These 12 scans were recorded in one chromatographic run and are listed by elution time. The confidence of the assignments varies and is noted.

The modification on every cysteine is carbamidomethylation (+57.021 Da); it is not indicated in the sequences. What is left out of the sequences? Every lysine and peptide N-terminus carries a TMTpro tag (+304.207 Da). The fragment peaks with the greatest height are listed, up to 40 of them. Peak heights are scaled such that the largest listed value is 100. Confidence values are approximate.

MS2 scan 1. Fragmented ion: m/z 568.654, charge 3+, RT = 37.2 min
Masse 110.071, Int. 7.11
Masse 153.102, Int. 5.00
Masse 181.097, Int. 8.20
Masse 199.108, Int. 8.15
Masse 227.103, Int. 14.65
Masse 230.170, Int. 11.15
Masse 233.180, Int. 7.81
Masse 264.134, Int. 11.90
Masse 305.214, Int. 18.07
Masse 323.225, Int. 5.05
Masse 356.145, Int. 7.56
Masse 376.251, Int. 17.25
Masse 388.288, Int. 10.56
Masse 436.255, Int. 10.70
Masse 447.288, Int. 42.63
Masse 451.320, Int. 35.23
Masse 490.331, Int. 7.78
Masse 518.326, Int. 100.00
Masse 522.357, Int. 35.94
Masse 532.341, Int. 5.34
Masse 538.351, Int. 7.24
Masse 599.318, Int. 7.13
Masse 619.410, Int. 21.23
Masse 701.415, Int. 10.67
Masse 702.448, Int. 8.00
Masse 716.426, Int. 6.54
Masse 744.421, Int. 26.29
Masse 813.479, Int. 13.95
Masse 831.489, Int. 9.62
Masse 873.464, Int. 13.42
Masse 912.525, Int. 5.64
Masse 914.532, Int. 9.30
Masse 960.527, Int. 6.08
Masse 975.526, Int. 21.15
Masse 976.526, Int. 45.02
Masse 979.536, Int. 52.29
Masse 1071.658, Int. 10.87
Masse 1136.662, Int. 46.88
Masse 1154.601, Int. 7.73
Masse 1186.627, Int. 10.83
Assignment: AAAPEEET(-h2o)PAK, probability 0.80; or AAAPEEE(-h2o)TPAK, probability 0.05
The site of the modification is ambiguous.
Identified fragments (top candidate): 451.320 [y1], 522.357 [y2], 619.410 [y3], 702.448 [y4], 831.489 [y5], 960.527 [y6], 1186.627 [y8], 376.251 [b1], 447.288 [b2], 518.326 [b3], 744.421 [b5], 873.464 [b6], 813.479 [y5-H2O], 490.331 [a3], 716.426 [a5], 153.102 [int(T(-h2o)P-CO)], 181.097 [int(T(-h2o)P)], 199.108 [int(PE-CO)], 227.103 [int(PE)], 356.145 [int(PEE)], 305.214 [intact tag]

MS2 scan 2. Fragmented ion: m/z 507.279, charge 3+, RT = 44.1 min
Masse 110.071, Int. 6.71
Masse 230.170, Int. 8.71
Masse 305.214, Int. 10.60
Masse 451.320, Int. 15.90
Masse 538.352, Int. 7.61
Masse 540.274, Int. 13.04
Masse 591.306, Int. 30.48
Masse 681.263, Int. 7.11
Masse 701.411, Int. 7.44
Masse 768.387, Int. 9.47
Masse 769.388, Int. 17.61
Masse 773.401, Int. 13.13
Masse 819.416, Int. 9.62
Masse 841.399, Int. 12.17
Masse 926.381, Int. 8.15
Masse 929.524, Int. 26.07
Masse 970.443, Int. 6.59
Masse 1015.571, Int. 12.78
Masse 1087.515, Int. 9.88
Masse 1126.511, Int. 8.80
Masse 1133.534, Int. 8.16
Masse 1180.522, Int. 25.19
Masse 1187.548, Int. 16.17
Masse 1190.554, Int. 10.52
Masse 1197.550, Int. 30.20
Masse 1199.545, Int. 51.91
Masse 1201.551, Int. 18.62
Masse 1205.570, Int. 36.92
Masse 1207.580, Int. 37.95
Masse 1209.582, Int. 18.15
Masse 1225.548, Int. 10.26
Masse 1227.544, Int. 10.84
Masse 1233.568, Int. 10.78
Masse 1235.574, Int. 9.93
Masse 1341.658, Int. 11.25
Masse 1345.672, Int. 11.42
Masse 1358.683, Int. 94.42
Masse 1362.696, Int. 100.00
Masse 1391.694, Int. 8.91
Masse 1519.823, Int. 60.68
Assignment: NGDLDEVK plus a sodium ion in place of a proton (+21.982 Da), site not determined, probability 0.40
Identified fragments: 451.320 [y1], 929.524 [y5], 591.306 [b3], 841.399 [b5], 970.443 [b6], 1519.823 [parent], 305.214 [intact tag]

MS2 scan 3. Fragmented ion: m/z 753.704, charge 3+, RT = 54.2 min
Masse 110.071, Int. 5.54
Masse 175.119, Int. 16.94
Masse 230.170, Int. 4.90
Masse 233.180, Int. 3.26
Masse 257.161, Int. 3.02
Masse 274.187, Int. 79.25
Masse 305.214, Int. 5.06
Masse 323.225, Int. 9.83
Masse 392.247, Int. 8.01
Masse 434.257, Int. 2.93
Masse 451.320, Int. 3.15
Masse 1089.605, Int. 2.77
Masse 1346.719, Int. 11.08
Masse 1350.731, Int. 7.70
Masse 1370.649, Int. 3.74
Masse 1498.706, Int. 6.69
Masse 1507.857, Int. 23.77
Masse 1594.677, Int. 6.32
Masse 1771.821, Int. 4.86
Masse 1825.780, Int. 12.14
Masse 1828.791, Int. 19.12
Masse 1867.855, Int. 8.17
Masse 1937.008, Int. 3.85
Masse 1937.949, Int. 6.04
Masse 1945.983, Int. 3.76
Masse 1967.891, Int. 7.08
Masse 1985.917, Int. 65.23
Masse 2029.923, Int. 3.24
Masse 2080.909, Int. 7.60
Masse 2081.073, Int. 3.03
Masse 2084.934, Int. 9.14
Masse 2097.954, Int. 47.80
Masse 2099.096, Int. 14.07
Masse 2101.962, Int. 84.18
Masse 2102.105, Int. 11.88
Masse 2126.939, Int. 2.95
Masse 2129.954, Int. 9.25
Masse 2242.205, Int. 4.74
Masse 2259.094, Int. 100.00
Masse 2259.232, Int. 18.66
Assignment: SPQSNGTSGVEQICVDVR with a sodium ion in place of a proton (+21.982 Da); the site is not settled, probability 0.40
Identified fragments: 175.119 [y1], 274.187 [y2], 1867.855 [y17], 392.247 [b1], 1370.649 [b11], 1498.706 [b12], 1771.821 [b14], 1985.917 [b16], 257.161 [y2-NH3], 1967.891 [b16-H2O], 2259.094 [parent], 305.214 [intact tag]

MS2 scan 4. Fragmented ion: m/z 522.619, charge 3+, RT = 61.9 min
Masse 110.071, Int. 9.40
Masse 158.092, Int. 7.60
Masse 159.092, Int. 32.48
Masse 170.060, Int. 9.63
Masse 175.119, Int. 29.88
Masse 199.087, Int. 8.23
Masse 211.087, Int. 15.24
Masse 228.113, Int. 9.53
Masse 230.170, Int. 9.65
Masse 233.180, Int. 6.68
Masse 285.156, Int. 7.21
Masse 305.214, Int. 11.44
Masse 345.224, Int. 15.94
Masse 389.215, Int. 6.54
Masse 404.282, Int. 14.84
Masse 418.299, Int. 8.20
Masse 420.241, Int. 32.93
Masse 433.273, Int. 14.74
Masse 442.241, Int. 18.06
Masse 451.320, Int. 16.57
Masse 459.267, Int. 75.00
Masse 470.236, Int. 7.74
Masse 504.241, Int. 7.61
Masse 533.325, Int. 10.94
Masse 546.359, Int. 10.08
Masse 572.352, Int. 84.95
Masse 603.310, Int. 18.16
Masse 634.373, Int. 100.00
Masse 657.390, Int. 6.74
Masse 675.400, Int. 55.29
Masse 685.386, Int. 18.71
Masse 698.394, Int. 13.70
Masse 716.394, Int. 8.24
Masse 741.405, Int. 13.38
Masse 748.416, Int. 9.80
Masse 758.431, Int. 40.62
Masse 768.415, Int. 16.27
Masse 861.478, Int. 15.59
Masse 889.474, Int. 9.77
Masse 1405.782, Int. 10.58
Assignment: GAISDTIVDVDR at M+1, probability 0.90
Identified fragments: 175.119 [y1], 389.215 [y3], 504.241 [y4], 603.310 [y5], 716.394 [y6], 433.273 [b2], 546.359 [b3], 748.416 [b5], 158.092 [y1-NH3], 305.214 [intact tag]

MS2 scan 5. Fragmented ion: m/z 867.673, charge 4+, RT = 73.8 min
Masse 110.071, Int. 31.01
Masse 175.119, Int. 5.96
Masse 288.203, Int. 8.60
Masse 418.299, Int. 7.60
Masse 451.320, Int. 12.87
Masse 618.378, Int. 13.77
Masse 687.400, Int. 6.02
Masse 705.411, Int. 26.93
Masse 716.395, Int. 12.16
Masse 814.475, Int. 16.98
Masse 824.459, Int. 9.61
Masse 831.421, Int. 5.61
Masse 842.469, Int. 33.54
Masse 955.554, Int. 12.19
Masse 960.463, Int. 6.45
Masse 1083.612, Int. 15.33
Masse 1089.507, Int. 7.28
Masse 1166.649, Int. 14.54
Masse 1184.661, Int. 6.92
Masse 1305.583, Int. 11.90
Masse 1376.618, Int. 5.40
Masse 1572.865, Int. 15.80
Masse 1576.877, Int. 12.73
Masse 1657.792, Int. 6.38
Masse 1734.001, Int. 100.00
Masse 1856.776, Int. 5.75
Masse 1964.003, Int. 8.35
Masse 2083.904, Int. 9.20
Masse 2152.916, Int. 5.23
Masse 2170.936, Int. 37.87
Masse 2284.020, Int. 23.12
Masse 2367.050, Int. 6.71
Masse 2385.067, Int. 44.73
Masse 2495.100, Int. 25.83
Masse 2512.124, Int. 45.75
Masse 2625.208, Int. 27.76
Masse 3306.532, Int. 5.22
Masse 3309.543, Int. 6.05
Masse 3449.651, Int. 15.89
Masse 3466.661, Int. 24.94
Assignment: IAESHLQTISNLSENQASEEEDELGELR plus a sodium ion in place of a proton (+21.982 Da), site not determined, probability 0.90
Identified fragments: 175.119 [y1], 288.203 [y2], 716.395 [y6], 831.421 [y7], 960.463 [y8], 1089.507 [y9], 1305.583 [y11], 1376.618 [y12], 1856.776 [y16], 2083.904 [y18], 2170.936 [y19], 2284.020 [y20], 2385.067 [y21], 418.299 [b1], 618.378 [b3], 705.411 [b4], 842.469 [b5], 955.554 [b6], 1083.612 [b7], 1184.661 [b8], 1964.003 [b15], 2152.916 [y19-H2O], 2367.050 [y21-H2O], 2495.100 [y22-H2O], 687.400 [b4-H2O], 824.459 [b5-H2O], 1166.649 [b8-H2O], 814.475 [a5], 110.071 [Imm-H]

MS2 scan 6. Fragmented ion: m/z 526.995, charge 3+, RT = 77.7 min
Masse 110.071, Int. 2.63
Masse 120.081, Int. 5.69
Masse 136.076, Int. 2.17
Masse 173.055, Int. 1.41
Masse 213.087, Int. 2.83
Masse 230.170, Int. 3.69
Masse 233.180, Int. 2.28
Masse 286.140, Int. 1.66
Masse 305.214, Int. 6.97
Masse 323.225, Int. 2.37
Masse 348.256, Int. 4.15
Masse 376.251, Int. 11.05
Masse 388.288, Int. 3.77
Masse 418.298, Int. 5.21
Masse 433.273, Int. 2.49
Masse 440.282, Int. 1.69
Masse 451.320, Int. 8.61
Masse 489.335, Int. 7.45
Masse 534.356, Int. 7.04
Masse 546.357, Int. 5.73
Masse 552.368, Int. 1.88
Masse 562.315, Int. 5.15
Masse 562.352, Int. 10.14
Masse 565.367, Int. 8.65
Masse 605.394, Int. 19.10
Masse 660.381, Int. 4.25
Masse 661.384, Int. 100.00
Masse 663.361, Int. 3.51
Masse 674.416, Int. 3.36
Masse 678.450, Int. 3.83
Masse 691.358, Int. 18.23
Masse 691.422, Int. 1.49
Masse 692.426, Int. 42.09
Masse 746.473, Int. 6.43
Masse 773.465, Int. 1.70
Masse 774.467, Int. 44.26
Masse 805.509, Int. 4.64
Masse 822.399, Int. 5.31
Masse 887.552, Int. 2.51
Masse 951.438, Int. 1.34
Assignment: ALGDLISAT(-h2o)K, probability 0.75; or ALGDLIS(-h2o)ATK, probability 0.10
The site of the modification is ambiguous.
Identified fragments (top candidate): 451.320 [y1], 534.356 [y2], 605.394 [y3], 692.426 [y4], 805.509 [y5], 376.251 [b1], 489.335 [b2], 546.357 [b3], 661.384 [b4], 774.467 [b5], 887.552 [b6], 674.416 [y4-H2O], 348.256 [a1], 746.473 [a5], 173.055 [int(GD)], 286.140 [int(LGD)], 305.214 [intact tag]

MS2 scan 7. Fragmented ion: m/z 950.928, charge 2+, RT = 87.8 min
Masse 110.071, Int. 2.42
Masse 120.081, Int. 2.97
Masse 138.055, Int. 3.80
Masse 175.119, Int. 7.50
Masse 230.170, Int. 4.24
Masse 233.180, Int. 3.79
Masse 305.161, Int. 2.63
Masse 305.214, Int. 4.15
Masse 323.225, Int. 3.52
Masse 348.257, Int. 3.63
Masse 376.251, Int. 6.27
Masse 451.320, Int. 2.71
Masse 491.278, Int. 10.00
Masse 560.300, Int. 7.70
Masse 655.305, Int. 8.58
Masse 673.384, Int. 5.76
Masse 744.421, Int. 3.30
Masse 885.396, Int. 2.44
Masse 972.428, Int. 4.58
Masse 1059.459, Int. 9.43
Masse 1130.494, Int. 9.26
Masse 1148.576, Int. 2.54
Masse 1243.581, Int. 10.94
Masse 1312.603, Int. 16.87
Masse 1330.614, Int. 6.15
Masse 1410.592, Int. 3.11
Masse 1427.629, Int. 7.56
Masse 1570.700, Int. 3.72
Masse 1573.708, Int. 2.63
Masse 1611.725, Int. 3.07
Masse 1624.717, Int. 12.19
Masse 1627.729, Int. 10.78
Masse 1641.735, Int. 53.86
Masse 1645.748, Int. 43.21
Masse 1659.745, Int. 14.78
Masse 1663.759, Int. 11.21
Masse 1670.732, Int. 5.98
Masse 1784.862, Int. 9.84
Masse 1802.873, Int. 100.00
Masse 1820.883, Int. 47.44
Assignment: ADS(ph)LASSTEMAMFR, probability 0.99
Identified fragments: 175.119 [y1], 655.305 [y5], 885.396 [y7], 972.428 [y8], 1059.459 [y9], 1130.494 [y10], 1243.581 [y11], 376.251 [b1], 491.278 [b2], 305.161 [y2-NH3], 1312.603 [y12-H3PO4], 1427.629 [y13-H3PO4], 560.300 [b3-H3PO4], 673.384 [b4-H3PO4], 744.421 [b5-H3PO4], 1148.576 [b9-H3PO4], 348.257 [a1], 120.081 [Imm-F], 305.214 [intact tag]

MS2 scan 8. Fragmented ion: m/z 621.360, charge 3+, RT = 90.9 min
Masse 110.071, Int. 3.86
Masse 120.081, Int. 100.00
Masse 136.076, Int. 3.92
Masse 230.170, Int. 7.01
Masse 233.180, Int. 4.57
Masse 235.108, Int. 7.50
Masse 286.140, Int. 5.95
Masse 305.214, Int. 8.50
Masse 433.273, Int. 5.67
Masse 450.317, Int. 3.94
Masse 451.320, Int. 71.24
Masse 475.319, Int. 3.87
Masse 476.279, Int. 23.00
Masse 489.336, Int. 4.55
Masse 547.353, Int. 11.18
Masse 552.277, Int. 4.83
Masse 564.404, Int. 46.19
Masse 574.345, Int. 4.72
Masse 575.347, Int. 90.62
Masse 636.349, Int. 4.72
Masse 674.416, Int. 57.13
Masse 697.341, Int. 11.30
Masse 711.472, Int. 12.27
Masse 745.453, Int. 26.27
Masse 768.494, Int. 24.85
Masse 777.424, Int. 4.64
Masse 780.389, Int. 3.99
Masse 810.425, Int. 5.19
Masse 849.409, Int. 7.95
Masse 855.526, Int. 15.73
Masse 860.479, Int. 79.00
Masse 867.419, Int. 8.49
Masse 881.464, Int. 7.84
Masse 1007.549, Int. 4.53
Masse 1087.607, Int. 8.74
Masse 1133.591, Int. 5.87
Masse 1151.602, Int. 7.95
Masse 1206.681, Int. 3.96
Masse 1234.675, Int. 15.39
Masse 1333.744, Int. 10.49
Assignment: GNVVADFSGFLK, probability 0.99
Identified fragments: 451.320 [y1], 564.404 [y2], 711.472 [y3], 768.494 [y4], 855.526 [y5], 476.279 [b2], 575.347 [b3], 674.416 [b4], 745.453 [b5], 860.479 [b6], 1007.549 [b7], 1151.602 [b9], 1133.591 [b9-H2O], 547.353 [a3], 235.108 [int(FS)], 286.140 [int(VAD)], 120.081 [Imm-F], 305.214 [intact tag]

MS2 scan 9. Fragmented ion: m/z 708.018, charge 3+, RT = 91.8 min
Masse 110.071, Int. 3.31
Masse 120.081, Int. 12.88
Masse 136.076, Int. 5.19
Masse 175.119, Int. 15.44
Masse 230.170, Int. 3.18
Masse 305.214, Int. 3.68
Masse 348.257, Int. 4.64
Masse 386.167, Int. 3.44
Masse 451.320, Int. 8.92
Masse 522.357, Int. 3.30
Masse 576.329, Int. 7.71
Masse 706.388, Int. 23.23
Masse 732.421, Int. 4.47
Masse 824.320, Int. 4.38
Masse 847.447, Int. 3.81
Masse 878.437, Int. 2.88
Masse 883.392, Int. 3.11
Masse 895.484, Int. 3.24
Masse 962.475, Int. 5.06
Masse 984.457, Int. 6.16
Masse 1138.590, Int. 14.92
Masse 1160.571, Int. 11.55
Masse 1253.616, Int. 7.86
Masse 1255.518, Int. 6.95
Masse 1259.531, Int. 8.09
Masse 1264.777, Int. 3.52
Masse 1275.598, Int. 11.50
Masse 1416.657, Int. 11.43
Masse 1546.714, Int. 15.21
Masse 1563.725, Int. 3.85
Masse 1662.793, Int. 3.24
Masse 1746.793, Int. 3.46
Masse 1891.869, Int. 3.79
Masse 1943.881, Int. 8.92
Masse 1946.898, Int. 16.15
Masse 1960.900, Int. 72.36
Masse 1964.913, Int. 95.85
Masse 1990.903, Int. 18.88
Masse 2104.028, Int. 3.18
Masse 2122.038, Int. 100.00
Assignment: AAEVGDDFLGDFVVGER, carrying a sodium ion in place of a proton (+21.982 Da) at an undetermined site, probability 0.90
Identified fragments: 175.119 [y1], 706.388 [y6], 878.437 [y8], 1138.590 [y10], 1275.598 [y11], 1546.714 [y14], 1746.793 [y16], 576.329 [b3], 732.421 [b5], 847.447 [b6], 984.457 [b7], 1416.657 [b11], 1563.725 [b12], 1662.793 [b13], 348.257 [a1], 2122.038 [parent], 120.081 [Imm-F], 305.214 [intact tag]

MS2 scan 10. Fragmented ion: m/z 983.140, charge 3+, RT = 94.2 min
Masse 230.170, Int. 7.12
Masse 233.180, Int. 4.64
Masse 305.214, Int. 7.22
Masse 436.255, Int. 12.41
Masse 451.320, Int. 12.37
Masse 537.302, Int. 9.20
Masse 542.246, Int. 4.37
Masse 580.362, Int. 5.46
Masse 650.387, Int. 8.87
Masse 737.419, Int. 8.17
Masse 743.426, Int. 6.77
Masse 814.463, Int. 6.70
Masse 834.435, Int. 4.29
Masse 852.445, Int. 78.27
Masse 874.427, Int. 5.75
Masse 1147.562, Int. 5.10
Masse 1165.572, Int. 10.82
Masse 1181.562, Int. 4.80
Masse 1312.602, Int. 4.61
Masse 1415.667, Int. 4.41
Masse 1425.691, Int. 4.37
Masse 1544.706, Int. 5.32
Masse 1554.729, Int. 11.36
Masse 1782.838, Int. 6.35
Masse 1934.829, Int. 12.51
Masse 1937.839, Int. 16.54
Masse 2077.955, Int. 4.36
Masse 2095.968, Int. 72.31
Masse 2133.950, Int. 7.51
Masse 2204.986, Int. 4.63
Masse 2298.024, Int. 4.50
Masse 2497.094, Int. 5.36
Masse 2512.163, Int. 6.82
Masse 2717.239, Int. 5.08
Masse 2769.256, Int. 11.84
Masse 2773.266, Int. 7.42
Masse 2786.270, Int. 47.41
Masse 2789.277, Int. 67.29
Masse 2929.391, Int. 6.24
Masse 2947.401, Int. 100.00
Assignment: not identified

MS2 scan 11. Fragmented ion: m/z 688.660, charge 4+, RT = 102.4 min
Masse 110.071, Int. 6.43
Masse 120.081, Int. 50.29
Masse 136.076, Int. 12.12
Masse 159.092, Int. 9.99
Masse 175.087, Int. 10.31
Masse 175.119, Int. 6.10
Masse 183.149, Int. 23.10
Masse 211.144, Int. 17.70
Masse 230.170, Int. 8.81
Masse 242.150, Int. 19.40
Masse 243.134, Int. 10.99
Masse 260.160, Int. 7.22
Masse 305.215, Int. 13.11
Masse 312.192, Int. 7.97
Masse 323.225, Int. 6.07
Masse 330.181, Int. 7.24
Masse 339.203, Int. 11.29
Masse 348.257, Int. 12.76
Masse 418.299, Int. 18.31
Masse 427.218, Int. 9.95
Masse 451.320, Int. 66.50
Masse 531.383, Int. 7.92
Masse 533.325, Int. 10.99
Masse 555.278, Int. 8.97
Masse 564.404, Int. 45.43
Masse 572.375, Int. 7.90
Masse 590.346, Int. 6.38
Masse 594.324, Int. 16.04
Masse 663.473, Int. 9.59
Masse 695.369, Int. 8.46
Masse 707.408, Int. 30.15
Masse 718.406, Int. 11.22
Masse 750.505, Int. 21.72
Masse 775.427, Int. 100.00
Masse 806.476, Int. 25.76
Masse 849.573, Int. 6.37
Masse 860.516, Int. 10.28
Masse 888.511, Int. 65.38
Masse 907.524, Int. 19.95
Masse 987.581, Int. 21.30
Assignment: LN(deam)GQGLVFTLPLTDQVSVIK, probability 0.99
Identified fragments: 451.320 [y1], 564.404 [y2], 663.473 [y3], 750.505 [y4], 849.573 [y5], 418.299 [b1], 533.325 [b2], 590.346 [b3], 718.406 [b4], 775.427 [b5], 888.511 [b6], 987.581 [b7], 860.516 [a6], 183.149 [int(LP-CO)], 211.144 [int(LP)], 312.192 [int(TLP)], 427.218 [int(PLTD)], 555.278 [int(PLTDQ)], 120.081 [Imm-F], 305.215 [intact tag]

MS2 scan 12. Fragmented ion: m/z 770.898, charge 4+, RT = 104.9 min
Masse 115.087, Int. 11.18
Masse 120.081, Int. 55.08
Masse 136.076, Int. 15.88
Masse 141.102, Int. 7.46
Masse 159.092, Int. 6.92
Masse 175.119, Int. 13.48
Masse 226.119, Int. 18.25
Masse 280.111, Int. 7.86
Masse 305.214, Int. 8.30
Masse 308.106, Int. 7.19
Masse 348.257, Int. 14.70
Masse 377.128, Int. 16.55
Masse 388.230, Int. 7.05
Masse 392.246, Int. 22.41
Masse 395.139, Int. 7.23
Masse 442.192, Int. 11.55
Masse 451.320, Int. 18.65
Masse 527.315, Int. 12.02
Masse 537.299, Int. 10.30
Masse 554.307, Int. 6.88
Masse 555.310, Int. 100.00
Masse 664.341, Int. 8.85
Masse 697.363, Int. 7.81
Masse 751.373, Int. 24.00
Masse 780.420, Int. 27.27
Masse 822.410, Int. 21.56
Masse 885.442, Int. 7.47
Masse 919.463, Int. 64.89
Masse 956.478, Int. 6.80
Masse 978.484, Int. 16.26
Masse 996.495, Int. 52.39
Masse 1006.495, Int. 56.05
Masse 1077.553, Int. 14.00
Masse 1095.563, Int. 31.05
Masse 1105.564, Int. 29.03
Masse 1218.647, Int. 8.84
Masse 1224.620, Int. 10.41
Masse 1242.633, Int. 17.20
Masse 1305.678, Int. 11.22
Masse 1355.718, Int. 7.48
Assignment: SYPQTDVFLICFSLVSPASFENVR, probability 0.99
Identified fragments: 175.119 [y1], 388.230 [y3], 664.341 [y5], 751.373 [y6], 822.410 [y7], 919.463 [y8], 1006.495 [y9], 1105.564 [y10], 1218.647 [y11], 1305.678 [y12], 392.246 [b1], 555.310 [b2], 780.420 [b4], 996.495 [b6], 1095.563 [b7], 1242.633 [b8], 1355.718 [b9], 537.299 [b2-H2O], 978.484 [b6-H2O], 1077.553 [b7-H2O], 1224.620 [b8-H2O], 527.315 [a2], 226.119 [int(PQ)], 280.111 [int(CF-CO)], 308.106 [int(CF)], 377.128 [int(CFS-H2O)], 395.139 [int(CFS)], 442.192 [int(PQTD)], 120.081 [Imm-F], 136.076 [Imm-Y], 305.214 [intact tag]

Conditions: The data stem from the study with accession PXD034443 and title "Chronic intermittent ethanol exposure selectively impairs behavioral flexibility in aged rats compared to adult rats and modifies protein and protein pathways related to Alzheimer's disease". Sampled organism(s): Rattus norvegicus. Experimental condition: material: hippocampus; time: aged (70 weeks old at start); tmt mix: ethanol gavage and water gavage rats; fraction: 14. Protease: trypsin. Which instrument? Q Exactive HF.